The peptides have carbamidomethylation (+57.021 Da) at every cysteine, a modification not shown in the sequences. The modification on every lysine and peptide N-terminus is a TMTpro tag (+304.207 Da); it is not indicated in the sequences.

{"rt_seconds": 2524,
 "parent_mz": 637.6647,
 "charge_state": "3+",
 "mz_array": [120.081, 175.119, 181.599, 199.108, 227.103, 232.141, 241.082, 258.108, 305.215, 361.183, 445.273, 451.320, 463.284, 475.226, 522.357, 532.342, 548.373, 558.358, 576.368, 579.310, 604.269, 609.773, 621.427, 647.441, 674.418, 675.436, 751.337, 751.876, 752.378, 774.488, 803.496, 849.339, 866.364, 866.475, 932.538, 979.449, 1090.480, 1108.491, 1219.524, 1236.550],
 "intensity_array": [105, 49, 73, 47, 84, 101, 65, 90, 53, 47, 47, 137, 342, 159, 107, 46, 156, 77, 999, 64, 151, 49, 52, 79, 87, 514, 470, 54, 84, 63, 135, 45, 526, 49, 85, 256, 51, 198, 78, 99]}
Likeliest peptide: GTLVQELDFENEGR
Estimated confidence: firm
Mods: only the fixed ones | Molecular formula: C76[13C]7H132N20[15N]2O29 | Calculated mass: 1909.9706 Da | Error: +0.9 ppm | Matched intensity: 83% | Protein match: Uncharacterized aarF domain-containing protein kinase 5 (Adck5, Q80V03) | Residues: 270-283 | Taxon: Mus musculus | Observed mass: 1909.972 Da
Assignments:
immonium F	120.081
y1	175.119
y2	232.141
internal QE	258.108
intact tag	305.215
y3	361.183
b2-H2O	445.273
b2	463.284
y4	475.226
a3	548.373
b3-H2O	558.358
b3	576.368
y5	604.269
y10-H2O²⁺	609.773
a4	647.441
b4	675.436
y6	751.337
b5	803.496
y7-NH3	849.339
y7	866.364
b6	932.538
y8	979.449
y9-H2O	1090.480
y9	1108.491
y10-NH3	1219.524
y10	1236.550

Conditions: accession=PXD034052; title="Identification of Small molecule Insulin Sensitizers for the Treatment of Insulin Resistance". Taxon: Mus musculus. Experimental condition: multiplex: pooled TMTpro-16plex channels of mixed experimental conditions. Peptides were generated by digestion with trypsin. The peptide ions were fragmented by HCD; the mass spectrometer was Orbitrap Eclipse.